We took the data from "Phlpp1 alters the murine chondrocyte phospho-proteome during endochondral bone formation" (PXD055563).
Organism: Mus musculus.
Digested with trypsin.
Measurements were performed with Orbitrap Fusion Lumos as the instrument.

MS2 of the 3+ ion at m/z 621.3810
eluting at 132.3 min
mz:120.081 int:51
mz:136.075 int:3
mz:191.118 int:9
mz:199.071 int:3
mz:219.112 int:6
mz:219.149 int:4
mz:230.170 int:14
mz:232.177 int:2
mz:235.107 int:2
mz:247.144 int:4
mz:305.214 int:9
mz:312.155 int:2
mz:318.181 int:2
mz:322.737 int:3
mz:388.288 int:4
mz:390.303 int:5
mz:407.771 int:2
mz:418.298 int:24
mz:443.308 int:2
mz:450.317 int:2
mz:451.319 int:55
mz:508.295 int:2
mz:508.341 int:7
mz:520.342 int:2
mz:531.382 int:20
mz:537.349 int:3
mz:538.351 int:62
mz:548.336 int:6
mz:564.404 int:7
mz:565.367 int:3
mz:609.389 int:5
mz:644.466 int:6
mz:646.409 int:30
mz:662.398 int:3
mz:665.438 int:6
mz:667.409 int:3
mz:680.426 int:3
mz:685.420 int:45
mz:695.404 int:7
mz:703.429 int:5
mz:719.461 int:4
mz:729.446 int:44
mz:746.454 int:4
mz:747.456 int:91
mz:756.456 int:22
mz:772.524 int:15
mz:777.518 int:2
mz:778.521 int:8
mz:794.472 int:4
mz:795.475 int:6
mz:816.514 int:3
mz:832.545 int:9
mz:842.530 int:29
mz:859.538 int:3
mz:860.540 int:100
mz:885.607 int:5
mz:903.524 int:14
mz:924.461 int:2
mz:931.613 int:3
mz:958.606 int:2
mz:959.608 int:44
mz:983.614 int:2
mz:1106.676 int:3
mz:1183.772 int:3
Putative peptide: (+304.21)-ILDTLVFAFSK(+304.21) - 99%
Formula: C77[13C]14H146N14[15N]4O22
Calculated monoisotopic mass: 1861.1210 Da
Precursor mass error: +0.1 ppm
Bonds covered: 10 of 10
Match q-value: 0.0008
Protein match: Transportin-1 (Tnpo1, Q8BFY9)
Position in protein: 530-540
Specificity: one end was not made by the enzyme
Assigned peaks: 120.081 [Imm-F], 191.118 [internal FA-28], 219.112 [internal FA], 219.149 [internal VF-28], 235.107 [internal FS], 247.144 [internal VF], 305.214 [tag ion], 318.181 [internal VFA], 390.303 [a1], 418.298 [b1], 451.319 [y1], 520.342 [y2-18], 531.382 [b2], 538.351 [y2], 646.409 [b3], 667.409 [y3-18], 685.420 [y3], 719.461 [a4], 729.446 [b4-18], 747.456 [b4], 756.456 [y4], 832.545 [a5], 842.530 [b5-18], 860.540 [b5], 903.524 [y5], 931.613 [a6], 959.608 [b6], 1106.676 [b7]